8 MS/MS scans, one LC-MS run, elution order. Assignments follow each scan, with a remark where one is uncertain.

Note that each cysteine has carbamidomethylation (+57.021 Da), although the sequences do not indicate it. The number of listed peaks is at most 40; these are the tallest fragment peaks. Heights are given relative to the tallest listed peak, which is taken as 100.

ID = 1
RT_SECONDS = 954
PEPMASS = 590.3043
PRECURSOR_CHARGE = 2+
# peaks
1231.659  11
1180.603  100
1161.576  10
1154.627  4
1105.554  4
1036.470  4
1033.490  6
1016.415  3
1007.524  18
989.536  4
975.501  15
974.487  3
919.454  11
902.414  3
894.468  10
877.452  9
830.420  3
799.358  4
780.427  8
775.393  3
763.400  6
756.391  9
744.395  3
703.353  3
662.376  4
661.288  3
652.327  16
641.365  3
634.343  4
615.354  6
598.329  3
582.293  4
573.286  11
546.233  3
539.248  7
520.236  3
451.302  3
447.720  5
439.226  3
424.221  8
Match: GDINKLDYNK (0.99)
Monoisotopic mass: 1178.5932 Da
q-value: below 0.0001
Fragment matches: y5 652.327; b8 919.454; y7 894.468; y7-NH3 877.452; b7 756.391; y6 780.427; y3 424.221; y4 539.248; y6-NH3 763.400; b9 1033.490; y9-NH3 1105.554; y8-H2O 989.536; y7-NH3++ 439.226; b6 641.365

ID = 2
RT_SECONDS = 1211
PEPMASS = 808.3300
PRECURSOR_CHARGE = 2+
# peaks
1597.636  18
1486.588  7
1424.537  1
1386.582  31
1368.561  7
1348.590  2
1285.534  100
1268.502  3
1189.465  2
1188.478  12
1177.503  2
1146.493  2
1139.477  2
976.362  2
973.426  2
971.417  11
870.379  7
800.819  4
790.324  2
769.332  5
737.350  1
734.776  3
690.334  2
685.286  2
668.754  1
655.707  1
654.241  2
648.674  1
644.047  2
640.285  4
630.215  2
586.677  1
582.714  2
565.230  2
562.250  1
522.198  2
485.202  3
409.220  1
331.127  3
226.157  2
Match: DNTPGCTTEACSFR (0.99)
Monoisotopic mass: 1614.6403 Da
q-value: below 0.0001
Fragment matches: y11 1285.534; y12 1386.582; y10 1188.478; y7 870.379; y12-H2O 1368.561; y6 769.332; y5 640.285; b3 331.127; b5 485.202; y11-NH3 1268.502; y12-NH3++ 685.286; b9 976.362; y3 409.220

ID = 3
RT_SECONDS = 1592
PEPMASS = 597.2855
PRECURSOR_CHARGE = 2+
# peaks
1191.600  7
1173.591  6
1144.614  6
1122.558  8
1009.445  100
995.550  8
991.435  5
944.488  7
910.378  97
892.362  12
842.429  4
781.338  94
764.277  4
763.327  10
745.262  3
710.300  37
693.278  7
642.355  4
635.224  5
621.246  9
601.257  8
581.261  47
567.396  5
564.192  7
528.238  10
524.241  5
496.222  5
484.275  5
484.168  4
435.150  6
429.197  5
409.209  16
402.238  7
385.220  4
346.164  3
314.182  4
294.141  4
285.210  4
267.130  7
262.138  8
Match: ALVEAEGDFDK (0.99)
Monoisotopic mass: 1192.5612 Da
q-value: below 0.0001
Fragment matches: y9 1009.445; y8 910.378; y7 781.338; y5 581.261; y6 710.300; y3 409.209; y8-H2O 892.362; y7-H2O 763.327; y2 262.138; y6-NH3 693.278; internal GDFD 435.150; y4 524.241; y9-H2O 991.435; b5 484.275; internal VEAE 429.197; y9-H2O++ 496.222

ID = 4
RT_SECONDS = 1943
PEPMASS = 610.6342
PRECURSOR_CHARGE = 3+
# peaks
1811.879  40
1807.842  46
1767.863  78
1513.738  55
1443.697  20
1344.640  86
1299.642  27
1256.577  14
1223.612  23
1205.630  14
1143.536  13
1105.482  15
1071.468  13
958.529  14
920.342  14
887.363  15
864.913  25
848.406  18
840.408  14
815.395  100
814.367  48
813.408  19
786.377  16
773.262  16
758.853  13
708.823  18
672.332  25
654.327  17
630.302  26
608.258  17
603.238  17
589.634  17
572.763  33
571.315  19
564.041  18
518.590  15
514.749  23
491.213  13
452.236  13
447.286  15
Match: TTANVSLDMDKVNYMK (0.90)
Monoisotopic mass: 1828.8699 Da
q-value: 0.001
Fragment matches: y11++ 672.332; y15++ 864.913; y8++ 514.749; y5 654.327; y10 1256.577; y9 1143.536

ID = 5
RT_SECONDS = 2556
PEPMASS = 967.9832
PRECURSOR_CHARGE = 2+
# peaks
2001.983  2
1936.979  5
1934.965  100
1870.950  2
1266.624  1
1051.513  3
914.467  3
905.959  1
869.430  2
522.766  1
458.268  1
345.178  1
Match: SKEIYLM[+15.9949]NAAEAYFLR (0.60)
Fragment matches: parent 1934.965; b4 458.268; b11 1266.624; b3 345.178

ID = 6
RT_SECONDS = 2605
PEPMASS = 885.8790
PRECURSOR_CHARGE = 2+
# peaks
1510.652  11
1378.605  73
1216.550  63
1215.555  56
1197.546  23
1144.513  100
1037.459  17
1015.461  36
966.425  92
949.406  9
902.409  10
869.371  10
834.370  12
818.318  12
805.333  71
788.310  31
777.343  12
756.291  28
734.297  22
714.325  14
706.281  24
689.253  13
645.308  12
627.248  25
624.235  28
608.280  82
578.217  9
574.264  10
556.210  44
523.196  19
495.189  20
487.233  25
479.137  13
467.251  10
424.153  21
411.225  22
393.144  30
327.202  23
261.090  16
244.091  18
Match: NLVCSCAPIEAYMEN (0.99)
Monoisotopic mass: 1769.7423 Da
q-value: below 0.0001
Fragment matches: b10 1144.513; y8 966.425; b12 1378.605; b7 805.333; b11 iso1 1216.550; b11 1215.555; y4 556.210; b9 1015.461; b7-NH3 788.310; y3 393.144; y6 756.291; y5 627.248; b4 487.233; b3 327.202; b11-H2O 1197.546; b6 734.297; internal APIE 411.225; internal YME 424.153; internal EAYM 495.189; y2-H2O 244.091; y9 1037.459; internal ME 261.090; internal CSCA 479.137; a7 777.343; b5 574.264; y7 869.371; y8-NH3 949.406

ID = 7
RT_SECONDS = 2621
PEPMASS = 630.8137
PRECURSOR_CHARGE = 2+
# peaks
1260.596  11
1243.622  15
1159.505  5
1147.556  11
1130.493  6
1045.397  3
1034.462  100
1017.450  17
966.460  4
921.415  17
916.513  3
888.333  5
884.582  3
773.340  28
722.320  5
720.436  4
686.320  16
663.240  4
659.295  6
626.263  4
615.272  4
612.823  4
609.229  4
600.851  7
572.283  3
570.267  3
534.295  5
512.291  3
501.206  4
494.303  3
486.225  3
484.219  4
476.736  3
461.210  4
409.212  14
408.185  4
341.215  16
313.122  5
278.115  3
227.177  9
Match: ILNFSNYFDK (0.99)
Monoisotopic mass: 1259.6186 Da
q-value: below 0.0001
Fragment matches: y8 1034.462; y6 773.340; y8-NH3 1017.450; y5 686.320; b3 341.215; y3 409.212; y9 1147.556; b2 227.177; y4 572.283; internal NY 278.115

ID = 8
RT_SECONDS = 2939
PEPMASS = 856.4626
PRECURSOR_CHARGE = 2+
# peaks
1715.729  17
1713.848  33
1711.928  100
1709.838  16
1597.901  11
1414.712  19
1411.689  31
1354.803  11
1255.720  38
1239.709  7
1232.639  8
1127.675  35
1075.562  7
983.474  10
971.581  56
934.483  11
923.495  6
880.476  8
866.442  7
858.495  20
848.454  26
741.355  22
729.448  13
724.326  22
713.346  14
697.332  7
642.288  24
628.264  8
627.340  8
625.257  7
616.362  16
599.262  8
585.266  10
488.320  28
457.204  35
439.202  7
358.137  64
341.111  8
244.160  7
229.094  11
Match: NNEVQGVIELQDIIK (0.99)
Monoisotopic mass: 1710.9152 Da
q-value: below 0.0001
Fragment matches: parent 1711.928; b3 358.137; y8 971.581; y11 1255.720; b4 457.204; y10 1127.675; b6 642.288; b7-NH3 724.326; b7 741.355; y7 858.495; y5 616.362; y6 729.448; y14 1597.901; y12 1354.803; b2 229.094; b9 983.474; b5 585.266; b3-NH3 341.111; b6-NH3 625.257; b4-H2O 439.202

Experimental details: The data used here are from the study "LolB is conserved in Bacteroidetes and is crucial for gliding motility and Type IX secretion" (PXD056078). Origin (species): Flavobacterium johnsoniae. Outer membrane fractions of Flavobacterium johnsoniae wild type and lolA1 or lolB1 deletion strains grown in rich CYE medium were compared by label-free proteomics. The aim was to see which outer membrane proteins and lipoproteins, especially gliding and Type IX secretion components, depend on LolA1 and LolB1. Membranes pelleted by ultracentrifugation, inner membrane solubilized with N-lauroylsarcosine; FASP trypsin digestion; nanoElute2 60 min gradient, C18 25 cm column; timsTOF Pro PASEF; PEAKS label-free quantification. Proteolysis: trypsin. Data acquired on timsTOF Pro.